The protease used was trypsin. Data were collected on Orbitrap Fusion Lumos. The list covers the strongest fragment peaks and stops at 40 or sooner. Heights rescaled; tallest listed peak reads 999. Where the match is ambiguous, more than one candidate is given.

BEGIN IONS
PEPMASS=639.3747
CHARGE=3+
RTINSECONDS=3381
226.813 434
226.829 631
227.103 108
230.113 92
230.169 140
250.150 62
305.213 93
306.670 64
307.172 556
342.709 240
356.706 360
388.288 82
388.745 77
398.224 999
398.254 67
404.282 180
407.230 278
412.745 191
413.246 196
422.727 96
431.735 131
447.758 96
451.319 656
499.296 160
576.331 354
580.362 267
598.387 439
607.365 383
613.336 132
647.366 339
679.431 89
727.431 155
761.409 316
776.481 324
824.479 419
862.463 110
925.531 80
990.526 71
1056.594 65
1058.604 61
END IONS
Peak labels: y(1) = 451.319; y(2) = 580.362; y(3) = 679.431; y(4) = 776.481; y(4)^2+ = 388.745; b(2) = 499.296; b(2)^2+ = 250.150; b(3) = 613.336; b(3)^2+ = 307.172; b(4)^2+ = 356.706; b(5)^2+ = 407.230; b(5)-18^2+ = 398.224; b(6)-18^2+ = 447.758; whole tag = 305.213
Top candidate: [TMTpro]-GHNVTVIDPVEK[TMTpro]
ID confidence: 99%
Mods: a TMTpro tag on the N-terminus and a TMTpro tag on K12 | Molecular formula: C73[13C]14H144N18[15N]4O25 | Error: -0.1 ppm | Share of listed intensity explained: 43% | Bond coverage: 8 of 11 | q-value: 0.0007 | Precursor neutral mass: 1915.102 Da